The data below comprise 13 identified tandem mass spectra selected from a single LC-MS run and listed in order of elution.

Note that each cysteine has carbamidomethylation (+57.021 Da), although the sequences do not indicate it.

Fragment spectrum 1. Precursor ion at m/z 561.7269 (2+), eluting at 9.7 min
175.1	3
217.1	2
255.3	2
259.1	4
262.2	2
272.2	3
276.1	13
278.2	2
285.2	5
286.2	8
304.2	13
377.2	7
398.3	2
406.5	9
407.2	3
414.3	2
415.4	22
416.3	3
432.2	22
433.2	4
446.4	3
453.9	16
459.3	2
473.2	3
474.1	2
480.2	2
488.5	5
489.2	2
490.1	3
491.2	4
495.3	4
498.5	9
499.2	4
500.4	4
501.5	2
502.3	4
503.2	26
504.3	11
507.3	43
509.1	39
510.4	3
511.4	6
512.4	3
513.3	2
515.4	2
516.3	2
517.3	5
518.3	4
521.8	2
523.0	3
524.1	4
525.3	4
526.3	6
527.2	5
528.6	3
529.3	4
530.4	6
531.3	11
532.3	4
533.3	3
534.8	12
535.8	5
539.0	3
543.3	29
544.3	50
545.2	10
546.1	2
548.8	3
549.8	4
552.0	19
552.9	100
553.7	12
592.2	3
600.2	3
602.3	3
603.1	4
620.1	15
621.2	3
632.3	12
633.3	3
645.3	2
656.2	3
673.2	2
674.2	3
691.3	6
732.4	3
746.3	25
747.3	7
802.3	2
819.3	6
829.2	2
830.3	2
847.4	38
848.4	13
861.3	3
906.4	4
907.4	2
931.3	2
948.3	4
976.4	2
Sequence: DCTNEAQER (prob. 99%)
PTMs: only the fixed ones
Molecular formula: C41H67N15O20S
Annotated peaks: 175.1 -> y1, 276.1 -> b2, 286.2 -> y2-H2O, 304.2 -> y2, 377.2 -> b3, 415.4 -> y7-H2O^2, 432.2 -> y3, 433.2 -> y3 isotope, 473.2 -> b4-H2O, 491.2 -> b4, 503.2 -> y4, 504.3 -> y4 isotope, 552.9 -> prec-H2O^2, 602.3 -> b5-H2O, 603.1 -> b5-NH3, 620.1 -> b5, 621.2 -> b5 isotope, 632.3 -> y5, 633.3 -> y5 isotope, 673.2 -> b6-H2O, 674.2 -> b6-NH3, 691.3 -> b6, 746.3 -> y6, 747.3 -> y6 isotope, 802.3 -> b7-NH3, 819.3 -> b7, 830.3 -> y7-NH3, 847.4 -> y7, 848.4 -> y7 isotope, 931.3 -> b8-NH3, 948.3 -> b8

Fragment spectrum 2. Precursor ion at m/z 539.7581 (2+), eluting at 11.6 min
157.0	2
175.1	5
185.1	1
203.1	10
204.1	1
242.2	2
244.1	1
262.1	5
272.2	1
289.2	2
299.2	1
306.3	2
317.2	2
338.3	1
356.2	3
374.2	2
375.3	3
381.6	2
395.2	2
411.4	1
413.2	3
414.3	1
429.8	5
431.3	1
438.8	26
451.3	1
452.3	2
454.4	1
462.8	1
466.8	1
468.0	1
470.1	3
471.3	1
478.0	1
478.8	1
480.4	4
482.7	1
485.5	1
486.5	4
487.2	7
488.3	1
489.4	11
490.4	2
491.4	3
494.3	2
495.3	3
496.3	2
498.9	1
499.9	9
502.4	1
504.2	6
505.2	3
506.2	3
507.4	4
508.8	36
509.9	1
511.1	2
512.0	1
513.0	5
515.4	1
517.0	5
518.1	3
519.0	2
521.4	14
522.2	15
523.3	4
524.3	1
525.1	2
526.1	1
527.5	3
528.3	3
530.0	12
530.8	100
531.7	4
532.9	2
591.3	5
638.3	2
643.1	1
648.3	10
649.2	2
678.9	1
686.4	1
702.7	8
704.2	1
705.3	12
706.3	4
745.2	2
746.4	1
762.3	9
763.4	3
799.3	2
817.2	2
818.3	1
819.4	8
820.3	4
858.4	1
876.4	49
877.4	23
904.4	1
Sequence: TTGGGGGSELSR (prob. 99%)
PTMs: none
Molecular formula: C41H71N15O19
Annotated peaks: 203.1 -> b2, 242.2 -> b3-H2O, 262.1 -> y2, 289.2 -> a4, 317.2 -> b4, 356.2 -> b5-H2O, 375.3 -> y3, 413.2 -> b6-H2O, 414.3 -> b6-H2O isotope, 438.8 -> y10^2, 470.1 -> b7-H2O, 471.3 -> b7-H2O isotope, 487.2 -> y4-NH3, 488.3 -> y4-NH3 isotope, 489.4 -> y11^2, 504.2 -> y4, 530.8 -> prec-H2O^2, 591.3 -> y5, 648.3 -> y6, 649.2 -> y6 isotope, 705.3 -> y7, 706.3 -> y7 isotope, 762.3 -> y8, 763.4 -> y8 isotope, 819.4 -> y9, 820.3 -> y9 isotope, 876.4 -> y10, 877.4 -> y10 isotope

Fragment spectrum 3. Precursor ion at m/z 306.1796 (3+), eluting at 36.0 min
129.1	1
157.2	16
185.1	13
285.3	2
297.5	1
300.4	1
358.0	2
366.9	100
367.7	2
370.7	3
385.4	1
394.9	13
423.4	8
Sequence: ALISHFTK (prob. 99%)
PTMs: none
Molecular formula: C43H69N11O11
Annotated peaks: 157.2 -> a2, 185.1 -> b2, 366.9 -> y6^2, 423.4 -> y7^2

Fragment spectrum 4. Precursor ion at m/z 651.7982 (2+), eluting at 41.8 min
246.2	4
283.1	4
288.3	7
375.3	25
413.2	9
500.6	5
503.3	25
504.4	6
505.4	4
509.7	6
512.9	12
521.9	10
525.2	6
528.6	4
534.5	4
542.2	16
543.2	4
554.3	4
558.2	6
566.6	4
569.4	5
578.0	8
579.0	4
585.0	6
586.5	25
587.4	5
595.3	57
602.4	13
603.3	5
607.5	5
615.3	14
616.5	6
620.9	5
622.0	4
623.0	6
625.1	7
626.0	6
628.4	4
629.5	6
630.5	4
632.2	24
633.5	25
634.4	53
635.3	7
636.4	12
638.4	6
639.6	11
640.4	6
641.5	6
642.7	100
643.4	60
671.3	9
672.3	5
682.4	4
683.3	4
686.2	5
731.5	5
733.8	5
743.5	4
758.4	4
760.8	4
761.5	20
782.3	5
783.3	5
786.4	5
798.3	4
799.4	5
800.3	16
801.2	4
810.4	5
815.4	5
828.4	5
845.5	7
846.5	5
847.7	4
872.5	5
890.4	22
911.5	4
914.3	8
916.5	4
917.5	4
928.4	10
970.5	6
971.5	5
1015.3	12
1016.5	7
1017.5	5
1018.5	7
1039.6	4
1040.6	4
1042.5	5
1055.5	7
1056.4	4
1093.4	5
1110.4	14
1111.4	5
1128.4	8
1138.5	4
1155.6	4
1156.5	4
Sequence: (+42.01)-AGNQEEEQSLR (prob. 99%)
PTMs: acetylation on the N-terminus
Molecular formula: C51H83N17O23
Annotated peaks: 288.3 -> y2, 375.3 -> y3, 413.2 -> b4, 503.3 -> y4, 504.4 -> y4 isotope, 525.2 -> b5-NH3, 542.2 -> b5, 543.2 -> b5 isotope, 595.3 -> y10^2, 615.3 -> y5-NH3, 616.5 -> y5-NH3 isotope, 632.2 -> y5, 642.7 -> prec-H2O^2, 671.3 -> b6, 743.5 -> y6-H2O, 761.5 -> y6, 782.3 -> b7-H2O, 800.3 -> b7, 801.2 -> b7 isotope, 872.5 -> y7-H2O, 890.4 -> y7, 928.4 -> b8, 1015.3 -> b9, 1016.5 -> b9 isotope, 1018.5 -> y8, 1110.4 -> b10-H2O, 1128.4 -> b10

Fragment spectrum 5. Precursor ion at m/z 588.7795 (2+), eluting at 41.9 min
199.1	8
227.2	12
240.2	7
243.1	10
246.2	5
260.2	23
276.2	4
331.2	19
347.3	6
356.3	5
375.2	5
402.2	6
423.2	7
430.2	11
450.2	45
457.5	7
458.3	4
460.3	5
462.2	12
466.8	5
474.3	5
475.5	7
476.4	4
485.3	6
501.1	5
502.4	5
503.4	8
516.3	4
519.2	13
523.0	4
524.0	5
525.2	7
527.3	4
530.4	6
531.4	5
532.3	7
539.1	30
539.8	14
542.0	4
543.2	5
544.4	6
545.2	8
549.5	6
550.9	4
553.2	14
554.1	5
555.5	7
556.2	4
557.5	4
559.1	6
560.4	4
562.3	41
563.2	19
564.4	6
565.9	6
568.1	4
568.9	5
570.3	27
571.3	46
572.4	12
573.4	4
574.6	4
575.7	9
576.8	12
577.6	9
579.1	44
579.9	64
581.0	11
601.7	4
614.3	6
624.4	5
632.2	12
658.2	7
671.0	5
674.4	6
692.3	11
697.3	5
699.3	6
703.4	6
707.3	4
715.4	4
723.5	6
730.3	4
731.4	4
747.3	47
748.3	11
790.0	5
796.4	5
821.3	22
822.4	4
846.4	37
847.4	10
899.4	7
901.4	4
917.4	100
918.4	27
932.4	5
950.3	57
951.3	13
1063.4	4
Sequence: VCAVDINEEK (prob. 99%)
PTMs: only the fixed ones
Molecular formula: C48H81N13O19S
Annotated peaks: 260.2 -> b2, 276.2 -> y2, 331.2 -> b3, 402.2 -> a4, 430.2 -> b4, 519.2 -> y4, 539.1 -> y9^2, 545.2 -> b5, 579.9 -> prec-H2O^2, 614.3 -> y5-H2O, 632.2 -> y5, 730.3 -> y6-NH3, 747.3 -> y6, 748.3 -> y6 isotope, 846.4 -> y7, 847.4 -> y7 isotope, 899.4 -> y8-H2O, 901.4 -> b8, 917.4 -> y8, 918.4 -> y8 isotope

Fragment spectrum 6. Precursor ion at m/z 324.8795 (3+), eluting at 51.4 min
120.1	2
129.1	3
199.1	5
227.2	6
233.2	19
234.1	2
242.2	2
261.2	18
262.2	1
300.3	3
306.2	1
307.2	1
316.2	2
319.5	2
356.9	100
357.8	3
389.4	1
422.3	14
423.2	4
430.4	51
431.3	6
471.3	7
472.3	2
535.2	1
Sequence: LFLKPNLK (prob. 99%)
PTMs: none
Molecular formula: C48H81N11O10
Annotated peaks: 129.1 -> y1-H2O, 233.2 -> a2, 242.2 -> y2-H2O, 261.2 -> b2, 356.9 -> y6^2, 422.3 -> y7-NH3^2, 430.4 -> y7^2, 471.3 -> y4, 472.3 -> y4 isotope

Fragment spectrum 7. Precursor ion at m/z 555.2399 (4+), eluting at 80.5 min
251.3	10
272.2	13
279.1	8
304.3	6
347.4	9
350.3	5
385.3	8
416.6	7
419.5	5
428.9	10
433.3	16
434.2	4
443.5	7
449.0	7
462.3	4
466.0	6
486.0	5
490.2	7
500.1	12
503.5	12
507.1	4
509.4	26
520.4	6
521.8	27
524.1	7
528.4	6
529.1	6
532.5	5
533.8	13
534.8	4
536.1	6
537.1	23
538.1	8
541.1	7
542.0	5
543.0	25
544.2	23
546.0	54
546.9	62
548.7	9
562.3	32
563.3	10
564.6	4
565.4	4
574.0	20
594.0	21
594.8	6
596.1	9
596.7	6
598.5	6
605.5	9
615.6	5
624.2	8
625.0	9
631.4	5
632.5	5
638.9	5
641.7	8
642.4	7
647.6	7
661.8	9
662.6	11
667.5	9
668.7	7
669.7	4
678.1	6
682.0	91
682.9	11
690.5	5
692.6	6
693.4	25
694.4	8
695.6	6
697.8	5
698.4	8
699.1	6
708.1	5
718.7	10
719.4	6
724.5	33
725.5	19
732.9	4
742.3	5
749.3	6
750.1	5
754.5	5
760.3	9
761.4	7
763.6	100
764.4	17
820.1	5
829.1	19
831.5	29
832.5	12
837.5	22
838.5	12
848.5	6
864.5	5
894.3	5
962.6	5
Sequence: HLGDVDHGDTVTDYMEEER (prob. 99%)
PTMs: none
Molecular formula: C91H136N26O37S
Annotated peaks: 251.3 -> b2, 304.3 -> y2, 347.4 -> y5^2, 428.9 -> y6^2, 433.3 -> y3, 434.2 -> y3 isotope, 562.3 -> y4, 563.3 -> y4 isotope, 574.0 -> b11^2, 682.0 -> b13^2, 693.4 -> y5, 763.6 -> b14^2, 829.1 -> b15^2, 831.5 -> b8, 832.5 -> b8 isotope

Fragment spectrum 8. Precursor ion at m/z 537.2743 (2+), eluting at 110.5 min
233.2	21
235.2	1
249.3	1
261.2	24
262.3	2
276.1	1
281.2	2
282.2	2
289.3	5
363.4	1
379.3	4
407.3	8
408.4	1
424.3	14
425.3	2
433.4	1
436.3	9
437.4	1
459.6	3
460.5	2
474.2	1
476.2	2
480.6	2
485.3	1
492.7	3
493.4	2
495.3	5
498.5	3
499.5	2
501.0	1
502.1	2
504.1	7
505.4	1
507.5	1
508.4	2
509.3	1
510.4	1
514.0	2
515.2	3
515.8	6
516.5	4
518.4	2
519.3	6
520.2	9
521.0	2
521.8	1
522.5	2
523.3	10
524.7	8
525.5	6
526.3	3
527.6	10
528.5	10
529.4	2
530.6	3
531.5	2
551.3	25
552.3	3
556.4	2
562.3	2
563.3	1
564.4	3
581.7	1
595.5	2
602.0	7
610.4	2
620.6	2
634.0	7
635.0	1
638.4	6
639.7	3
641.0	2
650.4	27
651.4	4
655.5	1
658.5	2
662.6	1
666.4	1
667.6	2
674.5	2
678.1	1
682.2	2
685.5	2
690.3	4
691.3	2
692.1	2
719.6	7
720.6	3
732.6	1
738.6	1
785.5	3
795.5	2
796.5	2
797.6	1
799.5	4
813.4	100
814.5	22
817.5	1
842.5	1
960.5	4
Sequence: LFYVDFGGR (prob. 99%)
PTMs: none
Molecular formula: C52H72N12O13
Annotated peaks: 233.2 -> a2, 261.2 -> b2, 289.3 -> y3, 407.3 -> y7^2, 424.3 -> b3, 425.3 -> b3 isotope, 436.3 -> y4, 437.4 -> y4 isotope, 523.3 -> b4, 551.3 -> y5, 552.3 -> y5 isotope, 638.4 -> b5, 650.4 -> y6, 651.4 -> y6 isotope, 785.5 -> b6, 813.4 -> y7, 814.5 -> y7 isotope, 960.5 -> y8

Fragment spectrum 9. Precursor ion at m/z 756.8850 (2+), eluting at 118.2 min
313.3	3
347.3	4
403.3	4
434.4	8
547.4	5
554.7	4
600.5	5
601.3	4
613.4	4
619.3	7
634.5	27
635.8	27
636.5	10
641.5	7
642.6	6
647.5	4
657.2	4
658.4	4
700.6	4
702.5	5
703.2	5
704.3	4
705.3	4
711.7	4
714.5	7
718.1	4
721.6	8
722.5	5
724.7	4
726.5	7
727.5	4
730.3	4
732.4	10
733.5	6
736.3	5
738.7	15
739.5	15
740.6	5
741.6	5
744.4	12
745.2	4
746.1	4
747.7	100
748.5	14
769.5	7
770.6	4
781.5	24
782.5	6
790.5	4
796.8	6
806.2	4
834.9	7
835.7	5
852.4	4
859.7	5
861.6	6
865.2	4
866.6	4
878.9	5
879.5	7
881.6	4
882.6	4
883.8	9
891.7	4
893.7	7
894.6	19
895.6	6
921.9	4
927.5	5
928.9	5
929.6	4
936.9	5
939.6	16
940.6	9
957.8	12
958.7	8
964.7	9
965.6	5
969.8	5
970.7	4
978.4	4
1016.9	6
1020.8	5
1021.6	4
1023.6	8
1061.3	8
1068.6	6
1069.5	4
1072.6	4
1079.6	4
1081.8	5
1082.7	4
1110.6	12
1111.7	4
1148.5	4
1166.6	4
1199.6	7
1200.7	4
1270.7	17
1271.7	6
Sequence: LECSELFSLSSLK (prob. 99%)
PTMs: only the fixed ones
Molecular formula: C66H109N15O23S
Annotated peaks: 347.3 -> y3, 403.3 -> b3, 434.4 -> y4, 547.4 -> y5, 619.3 -> b5, 634.5 -> y6, 635.8 -> y11^2, 732.4 -> b6, 733.5 -> b6 isotope, 747.7 -> prec-H2O^2, 781.5 -> y7, 782.5 -> y7 isotope, 879.5 -> b7, 894.6 -> y8, 895.6 -> y8 isotope, 1023.6 -> y9, 1079.6 -> b9, 1110.6 -> y10, 1111.7 -> y10 isotope, 1148.5 -> b10-H2O, 1166.6 -> b10, 1270.7 -> y11, 1271.7 -> y11 isotope

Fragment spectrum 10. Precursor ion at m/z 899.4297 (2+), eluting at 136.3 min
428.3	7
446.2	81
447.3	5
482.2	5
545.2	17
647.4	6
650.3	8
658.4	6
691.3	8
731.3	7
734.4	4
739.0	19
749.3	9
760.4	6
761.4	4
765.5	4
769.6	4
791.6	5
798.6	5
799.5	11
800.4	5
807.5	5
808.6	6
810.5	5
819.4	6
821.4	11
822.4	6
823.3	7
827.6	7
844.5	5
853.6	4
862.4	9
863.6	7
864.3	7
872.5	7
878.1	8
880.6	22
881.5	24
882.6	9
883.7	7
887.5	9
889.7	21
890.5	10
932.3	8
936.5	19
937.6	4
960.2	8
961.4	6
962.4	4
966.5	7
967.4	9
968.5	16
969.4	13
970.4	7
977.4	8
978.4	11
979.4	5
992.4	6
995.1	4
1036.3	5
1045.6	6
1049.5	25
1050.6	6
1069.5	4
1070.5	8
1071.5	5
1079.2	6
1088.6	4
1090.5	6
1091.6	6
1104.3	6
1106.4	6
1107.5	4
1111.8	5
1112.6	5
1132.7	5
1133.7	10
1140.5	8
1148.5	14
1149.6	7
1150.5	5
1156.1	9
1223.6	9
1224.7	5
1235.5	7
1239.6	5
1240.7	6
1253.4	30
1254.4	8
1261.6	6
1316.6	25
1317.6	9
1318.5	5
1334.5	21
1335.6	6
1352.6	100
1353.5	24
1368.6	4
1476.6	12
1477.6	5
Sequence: SDSSCLVLDYLVPDSK (prob. 99%)
PTMs: only the fixed ones
Molecular formula: C77H124N18O29S
Annotated peaks: 446.2 -> y4, 447.3 -> y4 isotope, 545.2 -> y5, 650.3 -> b6, 658.4 -> y6, 731.3 -> b7-H2O, 749.3 -> b7, 821.4 -> y7, 822.4 -> y7 isotope, 862.4 -> b8, 936.5 -> y8, 937.6 -> y8 isotope, 977.4 -> b9, 1049.5 -> y9, 1050.6 -> y9 isotope, 1140.5 -> b10, 1148.5 -> y10, 1149.6 -> y10 isotope, 1235.5 -> b11-H2O, 1253.4 -> b11, 1254.4 -> b11 isotope, 1261.6 -> y11, 1334.5 -> b12-H2O, 1335.6 -> b12-H2O isotope, 1352.6 -> b12, 1353.5 -> b12 isotope

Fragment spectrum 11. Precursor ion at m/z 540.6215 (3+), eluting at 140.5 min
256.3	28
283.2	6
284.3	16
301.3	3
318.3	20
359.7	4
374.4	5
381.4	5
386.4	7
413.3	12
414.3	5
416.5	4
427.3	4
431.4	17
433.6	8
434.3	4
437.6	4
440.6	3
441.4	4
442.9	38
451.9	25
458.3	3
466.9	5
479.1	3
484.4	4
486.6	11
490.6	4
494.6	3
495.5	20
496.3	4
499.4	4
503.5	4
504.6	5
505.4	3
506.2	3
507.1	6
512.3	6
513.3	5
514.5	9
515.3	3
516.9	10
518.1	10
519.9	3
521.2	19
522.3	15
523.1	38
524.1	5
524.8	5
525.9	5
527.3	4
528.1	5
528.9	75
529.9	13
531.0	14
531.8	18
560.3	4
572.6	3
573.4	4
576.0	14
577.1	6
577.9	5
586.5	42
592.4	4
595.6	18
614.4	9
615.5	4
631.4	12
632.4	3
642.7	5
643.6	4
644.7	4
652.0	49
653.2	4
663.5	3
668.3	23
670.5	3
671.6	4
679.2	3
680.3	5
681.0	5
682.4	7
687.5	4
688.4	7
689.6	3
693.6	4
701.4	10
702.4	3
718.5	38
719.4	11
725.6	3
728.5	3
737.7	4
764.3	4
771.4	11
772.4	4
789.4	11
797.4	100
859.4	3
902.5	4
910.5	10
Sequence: QSELTETISSLLGNK (prob. 99%)
PTMs: none
Molecular formula: C68H118N18O27
Annotated peaks: 318.3 -> y3, 413.3 -> y4-H2O, 431.4 -> y4, 442.9 -> b8-H2O^2, 451.9 -> b8^2, 458.3 -> b4, 495.5 -> b9^2, 586.5 -> b11-H2O^2, 595.6 -> b11^2, 614.4 -> y6-NH3, 615.5 -> y6-NH3 isotope, 631.4 -> y6, 632.4 -> y6 isotope, 652.0 -> b12^2, 688.4 -> b6, 689.6 -> b6 isotope, 718.5 -> y7, 719.4 -> y7 isotope, 771.4 -> b7-H2O, 772.4 -> b7-H2O isotope, 789.4 -> b7, 902.5 -> b8

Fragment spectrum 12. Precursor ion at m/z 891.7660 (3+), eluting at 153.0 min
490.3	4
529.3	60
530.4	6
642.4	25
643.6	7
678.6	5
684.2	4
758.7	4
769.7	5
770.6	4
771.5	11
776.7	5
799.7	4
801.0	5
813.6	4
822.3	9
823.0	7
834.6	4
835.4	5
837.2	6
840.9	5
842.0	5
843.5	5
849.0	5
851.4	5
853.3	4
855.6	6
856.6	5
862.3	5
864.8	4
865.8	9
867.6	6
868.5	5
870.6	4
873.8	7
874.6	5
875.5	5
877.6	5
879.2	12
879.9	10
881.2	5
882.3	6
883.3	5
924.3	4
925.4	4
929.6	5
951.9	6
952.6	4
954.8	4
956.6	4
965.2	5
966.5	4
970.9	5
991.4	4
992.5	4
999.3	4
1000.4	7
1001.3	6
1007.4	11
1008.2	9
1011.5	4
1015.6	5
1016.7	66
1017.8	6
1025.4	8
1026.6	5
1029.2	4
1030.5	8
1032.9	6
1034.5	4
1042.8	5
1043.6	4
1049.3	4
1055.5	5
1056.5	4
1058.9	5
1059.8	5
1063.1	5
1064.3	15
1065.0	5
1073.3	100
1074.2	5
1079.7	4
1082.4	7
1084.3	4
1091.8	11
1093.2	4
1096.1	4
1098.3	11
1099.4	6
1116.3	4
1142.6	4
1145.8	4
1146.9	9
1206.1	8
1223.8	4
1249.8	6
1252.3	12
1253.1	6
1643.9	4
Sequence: ESLLGEENKGFYYLMQELPQER (prob. 90%)
PTMs: none
Molecular formula: C119H181N29O39S
Annotated peaks: 529.3 -> y4, 530.4 -> y4 isotope, 642.4 -> y5, 643.6 -> y5 isotope, 771.5 -> y6, 822.3 -> b14^2, 879.2 -> b15-H2O^2, 1007.4 -> b17-H2O^2, 1016.7 -> b17^2, 1030.5 -> y8, 1064.3 -> b18-H2O^2, 1073.3 -> b18^2, 1643.9 -> b14

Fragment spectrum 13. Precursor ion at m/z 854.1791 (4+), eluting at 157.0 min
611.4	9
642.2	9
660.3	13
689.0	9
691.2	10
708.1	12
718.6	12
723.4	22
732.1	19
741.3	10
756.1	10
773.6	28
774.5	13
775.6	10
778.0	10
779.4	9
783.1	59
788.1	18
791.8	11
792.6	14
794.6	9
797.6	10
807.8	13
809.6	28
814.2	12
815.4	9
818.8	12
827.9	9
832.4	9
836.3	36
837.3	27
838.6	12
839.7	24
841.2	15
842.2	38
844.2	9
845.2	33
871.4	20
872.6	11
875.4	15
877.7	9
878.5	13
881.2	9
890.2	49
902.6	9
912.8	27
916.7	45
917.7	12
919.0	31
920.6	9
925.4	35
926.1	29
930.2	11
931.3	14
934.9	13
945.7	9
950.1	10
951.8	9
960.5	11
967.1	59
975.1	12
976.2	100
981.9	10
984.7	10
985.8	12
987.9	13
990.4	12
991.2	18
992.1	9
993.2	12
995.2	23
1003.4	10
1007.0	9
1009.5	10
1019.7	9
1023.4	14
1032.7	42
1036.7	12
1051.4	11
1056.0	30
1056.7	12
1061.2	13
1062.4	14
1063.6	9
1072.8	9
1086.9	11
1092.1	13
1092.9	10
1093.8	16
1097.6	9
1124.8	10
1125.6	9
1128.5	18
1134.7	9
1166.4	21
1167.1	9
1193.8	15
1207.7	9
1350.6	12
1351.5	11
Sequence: VMTDNVLFDGEEITATIEESSLVGAVASKPYK (prob. 90%)
PTMs: none
Molecular formula: C150H241N35O53S
Annotated peaks: 660.3 -> b6, 783.1 -> y15^2 or b14^2, 839.7 -> y16^2, 890.2 -> y17^2, 916.7 -> b17-H2O^2 or y18-H2O^2, 919.0 -> y26^3, 920.6 -> y9, 925.4 -> b17^2 or y18^2, 976.2 -> y19^2, 1019.7 -> y10, 1032.7 -> y20^2, 1350.6 -> b12, 1351.5 -> b12 isotope

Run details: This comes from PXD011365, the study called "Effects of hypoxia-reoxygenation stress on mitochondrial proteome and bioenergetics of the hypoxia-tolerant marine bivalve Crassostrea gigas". The biological material was derived from Magallana gigas. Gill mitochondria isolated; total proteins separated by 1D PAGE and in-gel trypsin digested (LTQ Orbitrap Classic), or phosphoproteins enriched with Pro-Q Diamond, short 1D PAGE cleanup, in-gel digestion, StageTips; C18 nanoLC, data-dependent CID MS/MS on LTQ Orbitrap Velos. Recorded for this sample: material: gill mitochondria; extract: phosphoprotein-enriched mitochondrial proteins. Proteins were subjected to digestion with trypsin. The fragmentation method was CID. The fragment scans are low resolution (about ±0.5 m/z).